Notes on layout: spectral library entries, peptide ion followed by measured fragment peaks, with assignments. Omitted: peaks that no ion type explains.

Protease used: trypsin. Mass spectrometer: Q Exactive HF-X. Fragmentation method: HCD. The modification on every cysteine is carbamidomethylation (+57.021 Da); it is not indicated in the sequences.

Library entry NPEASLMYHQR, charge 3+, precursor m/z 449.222
101.073 14 imm(Q)
104.055 6 imm(M)
110.073 5 imm(H)
136.078 100 imm(Y)
175.122 20 y1
220.625 3 y3++
286.152 4 y2-NH3
303.182 6 y2
367.681 7 y5++
411.205 5 y10+++
424.222 3 y6++
440.244 9 y3
467.739 4 y7++
603.308 10 y4
734.353 9 y5
Probability: 99%

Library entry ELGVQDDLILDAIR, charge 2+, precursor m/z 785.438
101.073 13 imm(Q)
129.104 54 int GV-CO
157.099 12 int GV
175.122 20 y1
199.183 7 int LI-CO
215.142 64 a2
225.126 36 b2-H2O
227.179 6 int LI
228.137 7 int VQ
243.137 23 b2
244.096 9 int QD
282.149 13 b3-H2O
285.160 9 int GVQ
288.207 9 y2
300.160 57 b3
359.125 15 int QDD
359.245 40 y3
371.235 22 a4
381.218 25 b4-H2O
398.244 5 int LGVQ
399.229 12 b4
472.208 5 int QDDL
474.274 34 y4
509.280 9 b5-H2O
577.323 16 y10-H2O++
586.329 6 y10++
587.359 71 y5
700.445 50 y6
739.333 11 b7-H2O
813.531 31 y7
852.417 5 b8-H2O
928.560 36 y8
1043.589 93 y9
1153.636 12 y10-H2O
1154.624 32 y10-NH3
1171.648 100 y10
1270.717 9 y11
1327.740 35 y12
Probability: 99%

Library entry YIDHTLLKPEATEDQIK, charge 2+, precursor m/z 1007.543
129.104 14 y1-H2O
147.115 14 y1
260.201 12 y2
388.260 22 y3
501.252 12 a4
529.247 20 b4
612.286 12 b5-H2O
630.297 40 b5
632.333 64 y5
715.374 13 y6-H2O
725.371 21 b6-H2O
743.383 44 b6
811.951 35 y14++
838.462 12 b7-H2O
856.467 55 b7
877.947 23 b15++
934.491 17 b16++
984.565 31 b8
998.538 43 prec-H2O++
999.038 61 prec-H2O++ M+1
1030.518 100 y9
1158.614 33 y10
1271.701 23 y11
1384.789 14 y12
Probability: 99%

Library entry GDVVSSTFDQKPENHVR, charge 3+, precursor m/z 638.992
101.073 15 imm(Q)
173.058 8 b2
175.122 12 y1
244.133 11 a3
272.128 63 b3
371.198 7 b4
495.769 7 y8-NH3++
504.278 8 y8++
635.325 7 y10++
685.854 11 y11++
729.370 29 y12++
751.395 63 y6
763.881 7 y13-H2O++
764.385 10 y13-H2O++ M+1
772.887 100 y13++
822.421 41 y14++
879.490 12 y7
1007.552 8 y8
1122.586 8 y9
Probability: 99%

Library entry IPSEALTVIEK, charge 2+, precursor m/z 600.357
129.104 21 y1-H2O
130.088 8 y1-NH3
147.115 20 y1
183.152 14 a2
211.147 13 b2
258.149 8 y2-H2O
276.159 10 y2
498.263 7 b5
543.813 100 y10++
589.361 10 y5
702.449 10 y6
902.529 15 y8
989.562 39 y9
1086.614 16 y10
Probability: 99%